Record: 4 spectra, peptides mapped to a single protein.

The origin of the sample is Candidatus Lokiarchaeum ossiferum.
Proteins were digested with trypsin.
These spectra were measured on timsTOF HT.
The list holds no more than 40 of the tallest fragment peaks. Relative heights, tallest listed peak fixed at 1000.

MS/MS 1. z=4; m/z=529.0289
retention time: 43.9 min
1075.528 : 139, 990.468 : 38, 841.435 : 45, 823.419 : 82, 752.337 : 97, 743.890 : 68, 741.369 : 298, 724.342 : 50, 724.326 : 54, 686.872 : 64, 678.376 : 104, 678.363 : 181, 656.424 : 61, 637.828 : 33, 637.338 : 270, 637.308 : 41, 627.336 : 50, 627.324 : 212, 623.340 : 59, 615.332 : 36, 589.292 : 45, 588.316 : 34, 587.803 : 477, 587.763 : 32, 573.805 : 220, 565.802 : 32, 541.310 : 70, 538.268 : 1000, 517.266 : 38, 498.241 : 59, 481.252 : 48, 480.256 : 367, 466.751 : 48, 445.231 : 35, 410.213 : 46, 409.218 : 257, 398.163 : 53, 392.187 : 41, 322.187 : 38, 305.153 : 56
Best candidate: LAAERHPNADVVVNFASFR, firm
Identified fragments: 322.187 y2+, 392.187 y3-NH3+, 409.218 y3+, 445.231 b8++, 480.256 y4+, 538.268 b10++, 541.310 b5+, 587.803 b11++, 627.324 y5+, 637.338 b12++, 678.363 b6+, 686.872 b13++, 724.342 y6-NH3+, 741.369 y6+, 743.890 b14++, 823.419 y7-NH3+, 1075.528 b10+

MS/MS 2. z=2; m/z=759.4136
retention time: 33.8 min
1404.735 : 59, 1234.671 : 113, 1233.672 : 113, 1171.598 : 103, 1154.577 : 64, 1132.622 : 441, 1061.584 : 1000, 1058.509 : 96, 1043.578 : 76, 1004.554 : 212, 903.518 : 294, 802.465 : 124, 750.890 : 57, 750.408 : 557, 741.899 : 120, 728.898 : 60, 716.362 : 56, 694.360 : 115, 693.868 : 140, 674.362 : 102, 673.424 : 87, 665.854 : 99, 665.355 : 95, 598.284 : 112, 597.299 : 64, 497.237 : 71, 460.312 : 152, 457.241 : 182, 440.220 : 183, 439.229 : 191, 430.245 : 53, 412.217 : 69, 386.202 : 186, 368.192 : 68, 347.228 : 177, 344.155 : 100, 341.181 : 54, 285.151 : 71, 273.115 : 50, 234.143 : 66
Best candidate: IGNTAGTTENVILSK, firm
Identified fragments: 234.143 y2+, 285.151 b3+, 344.155 int. GNTA, 347.228 y3+, 368.192 b4-H2O+, 386.202 b4+, 439.229 b5-H2O+, 440.220 b5-NH3+, 457.241 b5+, 460.312 y4+, 497.237 b6-NH3+, 597.299 b7-H2O+, 598.284 b7-NH3+, 665.355 y13-H2O++, 665.854 y13-NH3++, 673.424 y6+, 674.362 y13++, 693.868 y14-H2O++, 694.360 y14-NH3++, 716.362 b8+, 750.408 p-H2O++, 750.890 p-NH3++, 802.465 y7+, 903.518 y8+, 1004.554 y9+, 1043.578 y10-H2O+, 1058.509 b11+, 1061.584 y10+, 1132.622 y11+, 1154.577 b12-NH3+, 1171.598 b12+, 1233.672 y12+, 1234.671 y12+ iso1, 1404.735 y14+

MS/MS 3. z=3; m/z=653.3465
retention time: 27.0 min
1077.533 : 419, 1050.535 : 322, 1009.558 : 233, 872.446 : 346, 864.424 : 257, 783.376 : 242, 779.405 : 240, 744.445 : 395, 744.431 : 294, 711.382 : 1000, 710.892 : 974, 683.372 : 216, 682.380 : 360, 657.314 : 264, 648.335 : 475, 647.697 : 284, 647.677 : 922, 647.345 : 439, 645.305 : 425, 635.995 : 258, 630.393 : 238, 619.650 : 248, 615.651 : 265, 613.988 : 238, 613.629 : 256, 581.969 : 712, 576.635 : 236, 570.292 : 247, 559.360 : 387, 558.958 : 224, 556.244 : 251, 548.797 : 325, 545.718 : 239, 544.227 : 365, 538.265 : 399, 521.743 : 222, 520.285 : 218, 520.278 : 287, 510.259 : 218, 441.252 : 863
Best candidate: LTADHGPAVSGAHNAIVTAR, firm
Identified fragments: 441.252 y8++, 538.265 b5+, 548.797 y11++, 559.360 y5+, 581.969 y18+++, 615.651 y19+++, 630.393 y6+, 647.345 p-H2O+++, 647.677 p-NH3+++, 682.380 y14++, 710.892 y15++, 744.431 y7+, 779.405 y16++, 872.446 y18++, 1009.558 y10+, 1077.533 b12+

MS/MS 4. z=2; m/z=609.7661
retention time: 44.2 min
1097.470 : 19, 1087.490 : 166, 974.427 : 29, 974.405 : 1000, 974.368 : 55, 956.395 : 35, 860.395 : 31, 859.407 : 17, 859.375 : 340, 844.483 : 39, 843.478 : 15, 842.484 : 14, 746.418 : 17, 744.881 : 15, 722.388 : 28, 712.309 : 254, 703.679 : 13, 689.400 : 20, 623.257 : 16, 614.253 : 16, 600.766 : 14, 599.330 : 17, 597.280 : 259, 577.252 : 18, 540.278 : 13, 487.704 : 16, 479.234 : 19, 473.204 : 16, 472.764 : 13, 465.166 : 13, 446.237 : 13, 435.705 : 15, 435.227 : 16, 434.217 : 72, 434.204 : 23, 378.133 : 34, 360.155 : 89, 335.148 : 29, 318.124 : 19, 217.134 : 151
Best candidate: MIDFDYVC[Carbamidomethyl]R, firm
Identified fragments: 217.134 a2+, 318.124 y2-NH3+, 335.148 y2+, 360.155 b3+, 434.217 y3+, 487.704 y7++, 597.280 y4+, 600.766 p-H2O++, 712.309 y5+, 859.375 y6+, 956.395 y7-H2O+, 974.405 y7+, 1087.490 y8+

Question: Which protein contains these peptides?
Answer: ATP citrate synthase (NEF87_000072, A0ABY6HJT3).

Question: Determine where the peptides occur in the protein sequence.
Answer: MIDFDYVCR (26-34), LAAERHPNADVVVNFASFR (74-92), IGNTAGTTENVILSK (152-166), LTADHGPAVSGAHNAIVTAR (412-431).

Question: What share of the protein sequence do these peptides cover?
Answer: Covered residues: 63/610 (10%).